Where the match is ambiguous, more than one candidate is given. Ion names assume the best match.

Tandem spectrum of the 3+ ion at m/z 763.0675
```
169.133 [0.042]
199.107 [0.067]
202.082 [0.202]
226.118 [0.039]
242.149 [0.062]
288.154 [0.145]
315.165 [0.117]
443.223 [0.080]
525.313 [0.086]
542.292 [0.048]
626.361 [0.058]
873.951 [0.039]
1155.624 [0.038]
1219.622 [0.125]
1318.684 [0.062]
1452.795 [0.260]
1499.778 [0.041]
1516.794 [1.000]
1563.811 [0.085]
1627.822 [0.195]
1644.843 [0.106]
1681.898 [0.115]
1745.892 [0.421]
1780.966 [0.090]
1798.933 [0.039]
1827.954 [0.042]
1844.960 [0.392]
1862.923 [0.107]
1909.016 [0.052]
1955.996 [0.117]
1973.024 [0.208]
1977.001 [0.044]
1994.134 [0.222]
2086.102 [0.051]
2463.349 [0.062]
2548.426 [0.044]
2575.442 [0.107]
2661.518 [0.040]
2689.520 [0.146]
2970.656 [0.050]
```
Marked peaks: 1516.794 y14; 1745.892 y16; 1844.960 y17; 1452.795 y14-64; 1973.024 y18; 202.082 b2; 1627.822 y15-17; 1219.622 y11; 315.165 b3; 1955.996 y18-17; 1681.898 y16-64; 1644.843 y15; 1780.966 y17-64; 525.313 y5; 443.223 b4; 199.107 internal PT; 242.149 internal LQ; 1318.684 y12; 626.361 y6; 1909.016 y18-64; 2086.102 y19; 542.292 b5; 226.118 internal QP; 1155.624 y11-64
Proposed peptide: SNLQVTQPTVGM[Oxidation]NFKTPRGPV
Estimated probability: 0.99
Mods: oxidation on M12; Molecular formula: C99H163N29O31S; Error: +0.7 ppm; Explained intensity: 76%; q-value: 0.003; Protein: Small ribosomal subunit protein eS17 (RPS17, P08708); Order taken from the database: S1-N2, P8-T9, G11-K15, P17-V21

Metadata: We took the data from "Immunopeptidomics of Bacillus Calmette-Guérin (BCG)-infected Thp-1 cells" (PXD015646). Experimental condition: organism: Homo sapiens infected with Mycobacterium bovis BCG; strain: THP-1; material: macrophage-like cells (PMA-differentiated); treatment: infection with BCG-GFP; extract: HLA class I-bound peptides (W6/32 immunoprecipitation); fraction: pooled odd HPLC fractions. Sample preparation did not include digestion with a protease. These spectra were measured on Orbitrap Fusion Lumos.